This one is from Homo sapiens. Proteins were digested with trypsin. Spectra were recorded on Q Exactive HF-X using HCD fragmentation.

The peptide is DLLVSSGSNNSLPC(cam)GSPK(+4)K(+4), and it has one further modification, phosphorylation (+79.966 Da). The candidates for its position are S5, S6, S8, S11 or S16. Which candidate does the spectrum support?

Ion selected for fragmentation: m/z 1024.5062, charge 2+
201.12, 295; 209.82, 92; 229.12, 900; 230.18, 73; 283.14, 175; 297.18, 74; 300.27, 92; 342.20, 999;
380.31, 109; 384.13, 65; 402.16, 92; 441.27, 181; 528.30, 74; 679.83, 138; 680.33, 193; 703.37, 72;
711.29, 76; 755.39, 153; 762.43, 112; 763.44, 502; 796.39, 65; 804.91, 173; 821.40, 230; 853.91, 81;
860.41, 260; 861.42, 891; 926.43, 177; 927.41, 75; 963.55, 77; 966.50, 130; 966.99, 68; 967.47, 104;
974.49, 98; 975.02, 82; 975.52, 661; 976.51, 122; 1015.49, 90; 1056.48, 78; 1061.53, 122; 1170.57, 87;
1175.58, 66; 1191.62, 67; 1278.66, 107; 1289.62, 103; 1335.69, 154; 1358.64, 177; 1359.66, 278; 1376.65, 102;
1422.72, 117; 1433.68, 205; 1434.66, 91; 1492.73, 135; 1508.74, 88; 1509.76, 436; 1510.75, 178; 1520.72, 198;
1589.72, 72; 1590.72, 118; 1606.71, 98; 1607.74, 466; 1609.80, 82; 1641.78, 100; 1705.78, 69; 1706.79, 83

A fit to y7 at 861.42 and y8 at 974.49 is obtained with S16 and not with S11. A modification at S16 accounts for y7 at 861.42, y9 at 1061.53 and y11 at 1289.62, whereas one at S8 does not. Localization to S16 is in line with y7 at 861.42, y9 at 1061.53 and y13 at 1433.68; localization to S6 is not. S16 bears the modification, and the peptide is DLLVSSGSNNSLPC(cam)GS(ph)PK(+4)K(+4).

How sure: 99%
Matched peaks:
* 201.12 = a2
* 229.12 = b2
* 230.18 = internal-PK(+4)
* 342.20 = b3
* 380.31 = y3
* 441.27 = b4
* 528.30 = b5
* 679.83 = y12-H2O++
* 680.33 = y12-H2O++ M+1
* 755.39 = y15-H3PO4++
* 763.44 = y7-H3PO4
* 804.91 = y16-H3PO4++
* 853.91 = y16++
* 861.42 = y7
* 963.55 = y9-H3PO4
* 966.99 = y18++
* 974.49 = y8
* 975.52 = parent-H3PO4++
* 1015.49 = parent-H2O++
* 1056.48 = b11-H2O
* 1061.53 = y9
* 1170.57 = b12-NH3
* 1175.58 = y10
* 1191.62 = y11-H3PO4
* 1278.66 = y12-H3PO4
* 1289.62 = y11
* 1335.69 = y13-H3PO4
* 1358.64 = y12-H2O
* 1359.66 = y12-H2O M+1
* 1376.65 = y12
* 1422.72 = y14-H3PO4
* 1433.68 = y13
* 1509.76 = y15-H3PO4
* 1520.72 = y14
* 1589.72 = y15-H2O
* 1590.72 = y15-NH3
* 1607.74 = y15
* 1706.79 = y16